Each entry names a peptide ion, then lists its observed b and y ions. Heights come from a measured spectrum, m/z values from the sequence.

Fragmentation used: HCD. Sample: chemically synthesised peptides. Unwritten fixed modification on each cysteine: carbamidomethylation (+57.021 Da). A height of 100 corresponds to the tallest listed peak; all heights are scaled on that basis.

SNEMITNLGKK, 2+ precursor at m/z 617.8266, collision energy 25
BEGIN PEAKS
(147.113) 16 y1
(202.082) 71 b2
(275.208) 5 y2
(331.125) 94 b3
(332.229) 17 y3
(387.248) 1 y7 2+
(445.313) 9 y4
(452.768) 6 y8 2+
(462.165) 41 b4
(517.289) 45 y9 2+
(559.356) 18 y5
(574.311) 23 y10 2+
(575.249) 16 b5
(660.404) 100 y6
(676.297) 4 b6
(773.488) 85 y7
(790.340) 2 b7
(903.424) 6 b8
(904.528) 69 y8
(960.445) 1 b9
(1033.571) 43 y9
(1088.541) 2 b10
END PEAKS

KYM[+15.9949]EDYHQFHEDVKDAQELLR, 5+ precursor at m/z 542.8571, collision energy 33
BEGIN PEAKS
(175.119) 63 y1
(201.147) 5 y3 2+
(284.625) 1 b4 2+
(288.203) 66 y2
(292.166) 5 b2
(329.698) 3 y5 2+
(401.287) 83 y3
(439.201) 3 b3
(465.864) 3 b10 3+
(484.920) 8 y12 3+
(486.777) 20 y8 2+
(492.200) 10 b7 2+
(508.879) 3 b11 3+
(530.330) 100 y4
(533.942) 2 y13 3+
(536.311) 18 y9 2+
(547.221) 17 b12 3+
(556.229) 13 b8 2+
(568.244) 7 b4
(576.629) 4 y14 3+
(580.244) 9 b13 3+
(593.825) 16 y10 2+
(622.315) 20 y15 3+
(629.763) 5 b9 2+
(661.284) 5 b15 3+
(676.669) 3 y16 3+
(683.271) 32 b5
(698.293) 13 b10 2+
(715.012) 6 y17 3+
(726.876) 7 y12 2+
(729.425) 16 y6
(758.026) 6 y18 3+
(762.814) 3 b11 2+
(800.410) 6 y13 2+
(820.328) 11 b12 2+
(844.452) 22 y7
(846.334) 4 b6
(869.862) 8 b13 2+
(972.547) 4 y8
(983.393) 3 b7
END PEAKS

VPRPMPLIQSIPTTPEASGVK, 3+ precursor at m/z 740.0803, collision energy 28
BEGIN PEAKS
(147.113) 1 y1
(197.128) 1 b2
(303.203) 1 y3
(339.691) 2 b6 2+
(344.187) 2 y7 2+
(353.230) 2 b3
(390.235) 1 y4
(394.711) 1 y8 2+
(396.233) 4 b7 2+
(452.775) 7 b8 2+
(461.272) 3 y5
(493.761) 29 y10 2+
(516.805) 12 b9 2+
(550.303) 2 y11 2+
(560.321) 17 b10 2+
(581.323) 5 b5
(590.314) 1 y6
(616.863) 3 b11 2+
(687.367) 13 y7
(788.415) 5 y8
(791.460) 17 b7
(889.463) 4 y9
(904.544) 17 b8
(986.515) 100 y10
(1032.602) 3 b9
(1099.599) 2 y11
(1119.634) 7 b10
(1186.631) 4 y12
(1232.718) 11 b11
(1314.690) 1 y13
END PEAKS

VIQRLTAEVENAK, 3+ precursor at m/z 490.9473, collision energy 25
BEGIN PEAKS
(147.113) 2 y1
(213.160) 8 b2
(218.150) 1 y2
(249.163) 1 b4 2+
(280.656) 1 y5 2+
(305.705) 1 b5 2+
(332.193) 2 y3
(341.218) 1 b3
(356.229) 2 b6 2+
(380.695) 1 y7 2+
(391.748) 1 b7 2+
(431.219) 1 y8 2+
(456.269) 1 b8 2+
(461.235) 4 y4
(497.319) 1 b4
(505.803) 1 b9 2+
(560.304) 8 y5
(565.812) 5 y10 2+
(570.325) 1 b10 2+
(610.404) 2 b5
(627.346) 1 b11 2+
(629.841) 100 y11 2+
(686.383) 30 y12 2+
(689.346) 6 y6
(711.451) 2 b6
(760.384) 7 y7
(782.488) 3 b7
(861.431) 2 y8
(911.531) 2 b8
(974.515) 1 y9
END PEAKS

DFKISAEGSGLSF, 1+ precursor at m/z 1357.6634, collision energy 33
BEGIN PEAKS
(253.118) 14 y2
(263.103) 9 b2
(391.198) 43 b3
(504.282) 100 b4
(510.256) 5 y5
(591.314) 34 b5
(662.351) 35 b6
(696.320) 10 y7
(767.357) 9 y8
(791.393) 36 b7
(848.415) 13 b8
(854.389) 11 y9
(935.447) 14 b9
(992.468) 24 b10
(1095.568) 13 y11
(1105.552) 22 b11
(1192.584) 6 b12
(1242.636) 12 y12
END PEAKS

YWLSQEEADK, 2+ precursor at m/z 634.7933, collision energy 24
BEGIN PEAKS
(147.113) 1 y1
(262.140) 2 y2
(333.177) 2 y3
(350.150) 66 b2
(460.222) 2 y8 2+
(462.219) 3 y4
(463.234) 11 b3
(550.266) 2 b4
(553.262) 8 y9 2+
(591.262) 5 y5
(678.325) 1 b5
(719.321) 6 y6
(806.353) 52 y7
(807.367) 14 b6
(919.437) 100 y8
(936.410) 1 b7
(1007.447) 1 b8
(1105.516) 7 y9
(1122.474) 1 b9
END PEAKS

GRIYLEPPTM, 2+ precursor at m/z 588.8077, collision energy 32
BEGIN PEAKS
(150.058) 7 y1
(214.130) 2 b2
(251.106) 3 y2
(302.184) 2 b5 2+
(327.214) 1 b3
(348.159) 16 y3
(366.706) 2 b6 2+
(415.232) 7 b7 2+
(445.212) 53 y4
(463.758) 2 b8 2+
(490.277) 5 b4
(603.361) 16 b5
(732.404) 100 b6
(829.457) 10 b7
(1027.557) 5 b9
END PEAKS